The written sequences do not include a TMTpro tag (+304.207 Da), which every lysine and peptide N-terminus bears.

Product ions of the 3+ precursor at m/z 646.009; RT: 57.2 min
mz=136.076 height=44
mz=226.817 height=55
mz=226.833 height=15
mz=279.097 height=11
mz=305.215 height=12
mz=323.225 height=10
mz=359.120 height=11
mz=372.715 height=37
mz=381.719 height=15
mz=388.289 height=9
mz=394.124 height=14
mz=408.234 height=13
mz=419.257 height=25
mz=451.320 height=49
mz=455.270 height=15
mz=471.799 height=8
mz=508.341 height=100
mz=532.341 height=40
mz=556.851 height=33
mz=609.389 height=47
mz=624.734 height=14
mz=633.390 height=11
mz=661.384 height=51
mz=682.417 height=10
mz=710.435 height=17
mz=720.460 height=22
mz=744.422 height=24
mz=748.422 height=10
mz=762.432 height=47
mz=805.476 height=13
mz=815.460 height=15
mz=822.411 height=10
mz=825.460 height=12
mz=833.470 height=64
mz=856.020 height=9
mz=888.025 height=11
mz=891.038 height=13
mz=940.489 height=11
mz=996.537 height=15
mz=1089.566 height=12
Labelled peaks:
y1 +K 451.320
y2 +G 508.341
y3 +T 609.389
y4 +T 710.435
y5 +D 825.460
y6 +D 940.489
b1 +N 419.257
b2 +I 532.341
b3 +E 661.384
b4 +T 762.432
b5 +A 833.470
b6 +Y 996.537
b4-H2O 744.422
b5-H2O 815.460
a3 633.390
a5 805.476
internal-YD 279.097
internal-YDD 394.124
Imm-Y 136.076
intact tag 305.215
Top candidate: NIETAYDDTTGK, very strong
PTMs: only the fixed ones
Molecular formula: C71[13C]14H136N16[15N]4O30
Calculated monoisotopic mass: 1935.0082 Da
Intensity explained: 65%
From protein: HD-GYP domain-containing protein (Bd1817, Q6MM30)
Residues: 72-83
Neutral mass: 1935.005 Da
Residues the ladder does not order: none

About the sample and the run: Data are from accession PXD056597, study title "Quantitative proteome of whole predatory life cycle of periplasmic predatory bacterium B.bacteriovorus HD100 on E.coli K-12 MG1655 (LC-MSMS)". Taxon: Bdellovibrio bacteriovorus HD100. The sample: strain: HD100 and K-12 MG1655; material: cell pellet; genotype: wild type; medium: Ca/HEPES buffer. enzyme=trypsin. Data were collected on Orbitrap Fusion Lumos.